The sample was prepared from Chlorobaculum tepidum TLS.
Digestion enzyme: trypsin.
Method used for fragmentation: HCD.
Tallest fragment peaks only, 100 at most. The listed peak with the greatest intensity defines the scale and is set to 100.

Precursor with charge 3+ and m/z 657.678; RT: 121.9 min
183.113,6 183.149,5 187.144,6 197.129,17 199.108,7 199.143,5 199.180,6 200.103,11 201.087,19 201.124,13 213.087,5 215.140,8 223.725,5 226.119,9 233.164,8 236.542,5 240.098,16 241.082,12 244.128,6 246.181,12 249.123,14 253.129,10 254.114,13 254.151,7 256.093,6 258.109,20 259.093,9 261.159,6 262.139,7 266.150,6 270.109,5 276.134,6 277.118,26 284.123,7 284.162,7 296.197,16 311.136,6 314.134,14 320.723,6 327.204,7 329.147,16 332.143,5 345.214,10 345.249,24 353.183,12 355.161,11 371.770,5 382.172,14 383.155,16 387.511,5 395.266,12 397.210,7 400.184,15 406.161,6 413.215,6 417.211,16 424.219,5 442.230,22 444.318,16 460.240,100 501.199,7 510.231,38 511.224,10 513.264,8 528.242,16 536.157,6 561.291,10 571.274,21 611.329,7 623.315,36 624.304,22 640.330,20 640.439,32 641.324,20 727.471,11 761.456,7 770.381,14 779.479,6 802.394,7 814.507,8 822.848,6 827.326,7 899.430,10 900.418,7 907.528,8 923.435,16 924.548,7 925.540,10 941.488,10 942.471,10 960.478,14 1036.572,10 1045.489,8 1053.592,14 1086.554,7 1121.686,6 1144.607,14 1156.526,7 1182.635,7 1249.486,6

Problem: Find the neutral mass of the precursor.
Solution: By the relation M = (m/z − 1.00728) × 3, M is 1970.012 Da.

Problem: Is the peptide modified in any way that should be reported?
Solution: Yes, the peptide carries cyclisation to pyroglutamate on the N-terminus.

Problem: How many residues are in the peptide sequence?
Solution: 18 residues long.

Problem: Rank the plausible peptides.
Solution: (pyro)-QAAEQLFEEQSSPVVVVK (prob. 0.90)

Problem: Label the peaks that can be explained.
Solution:
y2: 246.181
y3: 345.249
y4: 444.318
y6: 640.439
y6²⁺: 320.723
y7: 727.471
y8: 814.507
b3: 254.114
b4: 383.155
b6: 624.304
b8: 900.418
y9-H2O: 924.548
y9-NH3: 925.540
y10-H2O: 1053.592
y11-H2O: 1182.635
a3: 226.119
a4: 355.161

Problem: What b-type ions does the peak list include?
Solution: b3, b4, b6 and b8.

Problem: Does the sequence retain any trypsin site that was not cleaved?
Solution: It has none.

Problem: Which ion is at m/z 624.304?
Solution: m/z: 624.304 | Ion: b6 | Description: the first 6 residues (QAAEQL), charge 1+

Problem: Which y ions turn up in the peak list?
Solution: y2, y3, y4, y6, y7 and y8.